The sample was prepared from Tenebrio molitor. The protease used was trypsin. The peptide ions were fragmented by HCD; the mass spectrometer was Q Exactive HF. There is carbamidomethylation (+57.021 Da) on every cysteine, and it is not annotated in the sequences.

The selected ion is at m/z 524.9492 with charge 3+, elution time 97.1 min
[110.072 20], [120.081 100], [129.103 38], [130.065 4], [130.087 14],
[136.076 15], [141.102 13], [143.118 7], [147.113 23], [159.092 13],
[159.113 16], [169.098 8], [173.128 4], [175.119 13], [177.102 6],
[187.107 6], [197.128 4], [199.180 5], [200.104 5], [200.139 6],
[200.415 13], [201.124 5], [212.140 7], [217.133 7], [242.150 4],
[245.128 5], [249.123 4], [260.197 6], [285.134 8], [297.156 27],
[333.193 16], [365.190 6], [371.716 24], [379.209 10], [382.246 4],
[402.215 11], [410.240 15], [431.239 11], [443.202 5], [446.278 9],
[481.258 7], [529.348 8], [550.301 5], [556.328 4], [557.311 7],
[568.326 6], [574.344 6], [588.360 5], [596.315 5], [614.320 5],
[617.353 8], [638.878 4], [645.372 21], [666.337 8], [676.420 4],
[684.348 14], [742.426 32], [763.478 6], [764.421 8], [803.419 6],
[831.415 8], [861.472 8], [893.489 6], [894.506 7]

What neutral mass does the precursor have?
The expression (m/z − 1.00728) × 3 evaluates to 1571.826 Da.

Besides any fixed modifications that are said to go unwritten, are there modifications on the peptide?
None.

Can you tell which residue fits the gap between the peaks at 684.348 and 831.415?
The spacing of 147.067 matches phenylalanine (F), whose residue mass is 147.068.

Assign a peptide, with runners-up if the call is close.
* LQHFTGFPAQLWK | confident

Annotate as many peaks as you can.
120.081 is immonium F; 129.103 is y1-H2O; 742.426 is y6; 297.156 is int PAQ; 371.716 is y6²⁺; 147.113 is y1; 645.372 is y5; 110.072 is immonium H; 333.193 is y2; 410.240 is int PAQL; 684.348 is b6; 130.087 is y1-NH3; 159.092 is immonium W; 141.102 is int PA-CO; 379.209 is b3; 446.278 is y3; 831.415 is b7; 285.134 is int HF; 169.098 is int PA; 557.311 is y4-NH3; 217.133 is int FP-CO; 803.419 is a7; 245.128 is int FP; 596.315 is int PAQLW; 443.202 is int HFTG; 200.104 is int AQ; 249.123 is int FT; 242.150 is b2; 556.328 is y4-H2O

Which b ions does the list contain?
b2, b3, b6 and b7.

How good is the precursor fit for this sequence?
The deviation from the calculated m/z of 524.9489 is +0.6 ppm.